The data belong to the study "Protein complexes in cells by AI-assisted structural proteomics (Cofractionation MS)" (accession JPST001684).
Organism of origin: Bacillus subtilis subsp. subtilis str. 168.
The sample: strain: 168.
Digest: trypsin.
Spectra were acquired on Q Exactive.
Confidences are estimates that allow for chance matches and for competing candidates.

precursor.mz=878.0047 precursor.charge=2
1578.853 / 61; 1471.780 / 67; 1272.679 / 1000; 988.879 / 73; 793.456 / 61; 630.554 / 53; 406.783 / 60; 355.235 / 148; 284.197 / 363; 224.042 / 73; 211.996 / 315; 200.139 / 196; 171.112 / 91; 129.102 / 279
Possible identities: {"GILAKPLKEGTETIER": "90%"}
Formula: C77H135N21O25 | Monoisotopic mass: 1753.9938 Da | Error: +0.6 ppm | Explained intensity: 63% | Protein match: DNA-directed RNA polymerase subunit beta' (rpoC, P37871) | Protein positions: 823-838 | Organism: Bacillus subtilis | Residues whose order the peaks leave open: G1-I2, P6-R16
Identified fragments: 1272.68 = y11, 171.11 = b2, 284.20 = b3, 355.24 = b4, 200.14 = internal AK